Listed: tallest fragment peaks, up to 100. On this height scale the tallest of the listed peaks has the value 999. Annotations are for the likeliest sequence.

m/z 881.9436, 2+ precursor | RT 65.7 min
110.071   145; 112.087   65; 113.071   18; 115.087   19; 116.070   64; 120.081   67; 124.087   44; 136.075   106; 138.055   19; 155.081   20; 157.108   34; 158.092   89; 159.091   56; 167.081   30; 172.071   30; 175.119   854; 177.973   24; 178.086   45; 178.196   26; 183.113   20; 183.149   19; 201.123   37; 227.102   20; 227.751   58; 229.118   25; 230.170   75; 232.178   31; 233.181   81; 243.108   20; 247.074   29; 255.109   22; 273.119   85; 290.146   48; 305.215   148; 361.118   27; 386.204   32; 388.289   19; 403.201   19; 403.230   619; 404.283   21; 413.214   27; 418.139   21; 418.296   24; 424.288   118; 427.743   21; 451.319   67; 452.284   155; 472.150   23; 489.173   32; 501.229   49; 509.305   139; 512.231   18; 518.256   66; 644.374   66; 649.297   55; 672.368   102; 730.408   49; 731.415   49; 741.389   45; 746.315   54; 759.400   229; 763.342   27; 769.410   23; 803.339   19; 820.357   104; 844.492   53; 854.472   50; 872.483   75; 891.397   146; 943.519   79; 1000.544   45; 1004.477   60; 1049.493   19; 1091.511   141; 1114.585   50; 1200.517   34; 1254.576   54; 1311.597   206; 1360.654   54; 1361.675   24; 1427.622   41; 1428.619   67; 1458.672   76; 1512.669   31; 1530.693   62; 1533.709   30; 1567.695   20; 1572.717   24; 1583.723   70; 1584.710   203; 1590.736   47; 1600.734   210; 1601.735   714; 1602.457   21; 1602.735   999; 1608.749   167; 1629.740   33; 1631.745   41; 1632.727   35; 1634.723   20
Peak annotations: imm. R-NH3 (112.09) | imm. F (120.08) | imm. Y (136.08) | y1-H2O (157.11) | y1-NH3 (158.09) | int. GN (172.07) | y1 (175.12) | int. SI-H2O (183.11) | int. SI (201.12) | int. DL (229.12) | int. AGN (243.11) | int. MD (247.07) | y2-NH3 (273.12) | y2 (290.15) | tag ion (305.22) | int. NMD (361.12) | y3-NH3 (386.20) | y3 (403.23) | int. GNMD (418.14) | a1 (424.29) | b1 (452.28) | y4-NH3 (501.23) | b2 (509.31) | y4 (518.26) | a3 (644.37) | y5 (649.30) | b3 (672.37) | b4-H2O (741.39) | y6-NH3 (746.32) | b4 (759.40) | y6 (763.34) | y7-NH3 (803.34) | y7 (820.36) | a5 (844.49) | b5-H2O (854.47) | b5 (872.48) | y8 (891.40) | b6 (943.52) | b7 (1000.54) | y9 (1004.48) | y10 (1091.51) | b8 (1114.59) | y11 (1254.58) | y12 (1311.60) | b10 (1360.65)
Sequence: (+304.21)-FGYSIAGNMDLDR - 99%
Precursor mass error: +2.6 ppm
Bond coverage: 12 of 12
Protein match: Integrin alpha-6 (ITGA6, P23229)
Observed mass: 1761.873 Da
Peptide ends: one end was not made by the enzyme
Order not shown by the fragments: none

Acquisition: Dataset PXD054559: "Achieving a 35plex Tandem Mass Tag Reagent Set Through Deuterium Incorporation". organism=Homo sapiens. Sample conditions: material: cells. The proteins underwent trypsin digestion. Precursors were fragmented using HCD.